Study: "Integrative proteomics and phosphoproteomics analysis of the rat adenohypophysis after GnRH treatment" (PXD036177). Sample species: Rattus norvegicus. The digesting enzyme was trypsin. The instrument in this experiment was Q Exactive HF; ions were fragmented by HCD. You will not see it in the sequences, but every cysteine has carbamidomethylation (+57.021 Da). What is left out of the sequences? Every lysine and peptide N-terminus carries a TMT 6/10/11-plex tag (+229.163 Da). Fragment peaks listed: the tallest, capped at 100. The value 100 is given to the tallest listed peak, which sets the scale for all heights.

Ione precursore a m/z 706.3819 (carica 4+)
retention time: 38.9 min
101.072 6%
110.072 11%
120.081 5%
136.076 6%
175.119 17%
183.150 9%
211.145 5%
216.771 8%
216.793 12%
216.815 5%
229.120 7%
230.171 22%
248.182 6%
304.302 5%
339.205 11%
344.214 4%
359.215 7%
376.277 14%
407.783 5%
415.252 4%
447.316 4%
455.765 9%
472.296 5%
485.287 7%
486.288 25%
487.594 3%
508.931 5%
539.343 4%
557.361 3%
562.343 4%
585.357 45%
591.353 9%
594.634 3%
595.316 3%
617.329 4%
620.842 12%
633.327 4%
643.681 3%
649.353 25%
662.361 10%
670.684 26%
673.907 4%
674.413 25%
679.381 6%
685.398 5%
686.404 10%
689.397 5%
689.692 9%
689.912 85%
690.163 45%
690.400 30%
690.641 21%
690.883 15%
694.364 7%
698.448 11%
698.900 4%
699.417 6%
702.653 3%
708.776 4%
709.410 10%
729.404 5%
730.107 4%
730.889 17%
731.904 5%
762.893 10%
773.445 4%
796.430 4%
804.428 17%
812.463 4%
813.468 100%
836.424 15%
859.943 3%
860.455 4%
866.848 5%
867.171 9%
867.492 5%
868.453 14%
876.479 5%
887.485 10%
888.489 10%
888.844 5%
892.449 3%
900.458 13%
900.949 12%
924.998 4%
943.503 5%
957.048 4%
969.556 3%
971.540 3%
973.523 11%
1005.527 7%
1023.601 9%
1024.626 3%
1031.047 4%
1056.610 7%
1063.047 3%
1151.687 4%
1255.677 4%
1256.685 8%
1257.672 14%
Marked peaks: 175.119 = y1; 969.556 = y9; 485.287 = y9²⁺; 620.842 = y12²⁺; 694.364 = y13²⁺; 762.893 = y14²⁺; 508.931 = y14³⁺; 836.424 = y15²⁺; 900.458 = y16²⁺; 1063.047 = y19²⁺; 344.214 = b1; 415.252 = b2; 486.288 = b3; 585.357 = b4; 698.448 = b5; 813.468 = b6; 1023.601 = b8; 1005.527 = b16²⁺; 670.684 = b16³⁺; 662.361 = y13-CH4SO²⁺; 730.889 = y14-CH4SO²⁺; 804.428 = y15-CH4SO²⁺; 868.453 = y16-CH4SO²⁺; 796.430 = b6-NH3; 557.361 = a4; 339.205 = internal PLQ; 101.072 = Imm-Q; 110.072 = Imm-H; 120.081 = Imm-F; 230.171 = tag ion
Best hit: NAAVIDPLQFHM(+15.99)GVDRPGVTNVAR
Confidence: firm, 99%
Runners-up: nothing close
Chemical formula: C120[13C]4H201N36[15N]O36S; Calculated mass: 2821.4860 Da; Mass error: +4.4 ppm; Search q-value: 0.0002; Organism: Rattus norvegicus; Observed mass: 2821.498 Da